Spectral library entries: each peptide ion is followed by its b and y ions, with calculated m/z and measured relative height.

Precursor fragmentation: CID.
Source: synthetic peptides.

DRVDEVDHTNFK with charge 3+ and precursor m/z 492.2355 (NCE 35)
147.113 → 1 [y1]
186.106 → 1 [b3++]
243.619 → 1 [b4++]
255.140 → 1 [y4++]
272.135 → 1 [b2]
294.181 → 3 [y2]
308.140 → 1 [b5++]
323.669 → 29 [y5++]
357.674 → 1 [b6++]
371.204 → 3 [b3]
381.182 → 11 [y6++]
408.224 → 4 [y3]
415.188 → 1 [b7++]
430.717 → 14 [y7++]
483.717 → 30 [b8++]
486.231 → 100 [b4]
495.238 → 1 [y8++]
509.272 → 15 [y4]
534.241 → 7 [b9++]
552.751 → 4 [y9++]
591.263 → 18 [b10++]
602.286 → 4 [y10++]
615.273 → 30 [b5]
646.331 → 9 [y5]
664.797 → 24 [b11++]
714.342 → 9 [b6]
761.358 → 10 [y6]
829.369 → 14 [b7]
860.426 → 1 [y7]
966.428 → 1 [b8]
1067.475 → 1 [b9]

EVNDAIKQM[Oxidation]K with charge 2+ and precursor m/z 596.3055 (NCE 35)
229.118 → 8 [b2]
294.148 → 14 [y2]
343.161 → 4 [b3]
367.715 → 20 [y6++]
422.207 → 25 [y3]
425.229 → 7 [y7++]
458.188 → 15 [b4]
482.250 → 100 [y8++]
523.253 → 5 [b9++]
529.225 → 18 [b5]
531.784 → 59 [y9++]
550.302 → 90 [y4]
642.309 → 19 [b6]
663.386 → 42 [y5]
734.423 → 64 [y6]
770.404 → 5 [b7]
849.450 → 21 [y7]
898.463 → 8 [b8]
963.493 → 36 [y8]
1045.498 → 15 [b9]
1062.561 → 2 [y9]

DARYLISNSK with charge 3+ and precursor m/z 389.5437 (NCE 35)
147.113 → 4 [y1]
172.090 → 1 [b3++]
187.071 → 3 [b2]
218.114 → 6 [y4++]
234.145 → 2 [y2]
253.622 → 1 [b4++]
274.656 → 28 [y5++]
310.164 → 50 [b5++]
331.198 → 9 [y6++]
343.172 → 3 [b3]
348.188 → 7 [y3]
366.706 → 39 [b6++]
410.222 → 4 [b7++]
412.729 → 1 [y7++]
435.220 → 100 [y4]
467.243 → 4 [b8++]
490.780 → 17 [y8++]
506.236 → 7 [b4]
510.759 → 3 [b9++]
526.298 → 2 [y9++]
548.304 → 55 [y5]
619.320 → 41 [b5]
661.388 → 1 [y6]
732.404 → 3 [b6]
819.436 → 1 [b7]
824.451 → 1 [y7]
933.479 → 1 [b8]

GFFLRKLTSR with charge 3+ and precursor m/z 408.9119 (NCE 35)
175.119 → 1 [y1]
182.103 → 1 [y3++]
205.097 → 5 [b2]
238.645 → 1 [y4++]
262.151 → 1 [y2]
302.692 → 1 [y5++]
311.179 → 1 [b5++]
352.166 → 2 [b3]
363.199 → 9 [y3]
375.227 → 1 [b6++]
380.743 → 5 [y6++]
437.285 → 23 [y7++]
465.250 → 1 [b4]
476.283 → 5 [y4]
482.292 → 1 [b8++]
510.819 → 100 [y8++]
525.808 → 1 [b9++]
584.353 → 1 [y9++]
604.378 → 1 [y5]
621.351 → 1 [b5]
749.446 → 1 [b6]
760.479 → 1 [y6]
862.530 → 1 [b7]
873.563 → 1 [y7]

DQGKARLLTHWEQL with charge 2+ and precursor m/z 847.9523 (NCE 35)
244.093 → 1 [b2]
260.160 → 3 [y2]
301.114 → 1 [b3]
385.219 → 1 [b7++]
389.203 → 1 [y3]
429.209 → 1 [b4]
492.285 → 1 [b9++]
500.246 → 1 [b5]
520.282 → 1 [y8++]
560.815 → 5 [b10++]
575.282 → 7 [y4]
598.333 → 1 [y9++]
633.851 → 1 [y10++]
653.854 → 23 [b11++]
656.347 → 4 [b6]
712.341 → 17 [y5]
718.376 → 54 [b12++]
726.410 → 14 [y12++]
769.432 → 9 [b7]
782.405 → 100 [b13++]
790.439 → 66 [y13++]
813.389 → 23 [y6]
882.516 → 23 [b8]
926.473 → 3 [y7]
983.563 → 11 [b9]
1039.557 → 3 [y8]
1120.622 → 28 [b10]
1195.658 → 3 [y9]
1266.695 → 4 [y10]
1306.702 → 8 [b11]
1394.790 → 1 [y11]
1435.744 → 5 [b12]
1451.812 → 1 [y12]

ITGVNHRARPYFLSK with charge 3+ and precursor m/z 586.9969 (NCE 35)
174.118 → 1 [y3++]
215.139 → 4 [b2]
234.145 → 6 [y2]
272.160 → 1 [b3]
311.669 → 1 [b6++]
329.184 → 2 [y5++]
347.229 → 2 [y3]
371.229 → 3 [b4]
425.238 → 2 [b8++]
485.272 → 3 [b5]
491.279 → 5 [y8++]
494.297 → 11 [y4]
503.289 → 8 [b9++]
551.815 → 8 [b10++]
569.330 → 31 [y9++]
622.331 → 2 [b6]
633.347 → 2 [b11++]
637.859 → 3 [y10++]
657.361 → 2 [y5]
694.881 → 6 [y11++]
706.881 → 22 [b12++]
744.415 → 4 [y12++]
754.413 → 13 [y6]
763.423 → 76 [b13++]
772.926 → 99 [y13++]
778.432 → 4 [b7]
806.939 → 33 [b14++]
823.450 → 100 [y14++]
849.469 → 1 [b8]
910.515 → 1 [y7]
981.552 → 1 [y8]
1005.570 → 2 [b9]
1102.623 → 1 [b10]
1137.653 → 1 [y9]
1412.755 → 1 [b12]

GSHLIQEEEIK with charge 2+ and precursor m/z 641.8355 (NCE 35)
260.197 → 10 [y2]
282.120 → 22 [b3]
324.166 → 1 [y5++]
383.198 → 1 [b7++]
388.195 → 1 [y6++]
389.239 → 5 [y3]
395.204 → 33 [b4]
447.719 → 1 [b8++]
501.279 → 1 [y8++]
508.288 → 29 [b5]
512.241 → 2 [b9++]
518.282 → 12 [y4]
568.783 → 1 [b10++]
569.809 → 100 [y9++]
613.325 → 4 [y10++]
636.346 → 3 [b6]
647.325 → 4 [y5]
765.389 → 10 [b7]
775.383 → 46 [y6]
888.467 → 94 [y7]
894.432 → 8 [b8]
1001.551 → 46 [y8]
1023.474 → 28 [b9]
1136.558 → 16 [b10]
1138.610 → 1 [y9]

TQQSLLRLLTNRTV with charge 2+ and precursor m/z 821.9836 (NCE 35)
230.114 → 1 [b2]
358.172 → 7 [b3]
375.235 → 7 [y3]
414.240 → 1 [b7++]
445.204 → 3 [b4]
486.801 → 2 [y8++]
489.278 → 11 [y4]
527.324 → 1 [b9++]
543.343 → 3 [y9++]
558.288 → 5 [b5]
590.326 → 29 [y5]
599.885 → 6 [y10++]
643.401 → 10 [y11++]
671.372 → 4 [b6]
703.410 → 30 [y6]
707.430 → 9 [y12++]
712.920 → 100 [b12++]
763.444 → 38 [b13++]
771.460 → 21 [y13++]
816.494 → 10 [y7]
827.473 → 14 [b7]
940.557 → 16 [b8]
972.595 → 2 [y8]
1053.641 → 45 [b9]
1085.679 → 2 [y9]
1154.689 → 18 [b10]
1198.763 → 1 [y10]
1268.732 → 38 [b11]
1285.795 → 8 [y11]
1413.854 → 1 [y12]
1424.833 → 1 [b12]
1525.881 → 1 [b13]